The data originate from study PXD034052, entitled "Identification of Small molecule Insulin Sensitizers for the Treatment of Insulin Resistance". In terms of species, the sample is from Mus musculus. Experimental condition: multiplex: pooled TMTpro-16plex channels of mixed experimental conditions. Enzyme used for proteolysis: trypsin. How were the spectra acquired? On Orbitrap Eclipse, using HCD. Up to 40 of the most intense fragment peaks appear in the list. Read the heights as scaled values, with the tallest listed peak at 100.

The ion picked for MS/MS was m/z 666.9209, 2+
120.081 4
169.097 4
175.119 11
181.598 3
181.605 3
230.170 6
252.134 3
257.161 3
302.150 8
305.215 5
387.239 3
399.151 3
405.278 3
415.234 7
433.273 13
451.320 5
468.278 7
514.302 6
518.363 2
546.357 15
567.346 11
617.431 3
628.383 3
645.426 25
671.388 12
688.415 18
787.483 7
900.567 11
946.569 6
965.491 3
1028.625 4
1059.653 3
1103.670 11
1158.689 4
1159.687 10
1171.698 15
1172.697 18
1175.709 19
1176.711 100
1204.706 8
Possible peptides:
1. (tmtpro)-QLVPFGLVR (confidence 99%)
Modifications: a TMTpro tag on the N-terminus
Chemical formula: C57[13C]7H106N14[15N]2O14
Theoretical neutral mass: 1331.8250 Da
Intensity explained: 40%
Cleavages seen: 6 of 8
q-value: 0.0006
From protein: NADPH:adrenodoxin oxidoreductase, mitochondrial (Fdxr, Q61578)
Position in protein: 74-82
Taxon: Mus musculus
Measured neutral mass: 1331.827 Da
Stretches of unproven order: P4-G6
Peak identities: 645.426 b3 | 688.415 y6 | 546.357 b2 | 433.273 b1 | 671.388 y6-NH3 | 175.119 y1 | 900.567 y8 | 302.150 PFG internal | 787.483 y7 | 415.234 PFGL internal | 514.302 PFGLV internal | 946.569 b6 | 305.215 tag ion | 120.081 immonium F | 617.431 a3 | 1059.653 b7 | 257.161 y2-NH3 | 405.278 a1 | 518.363 a2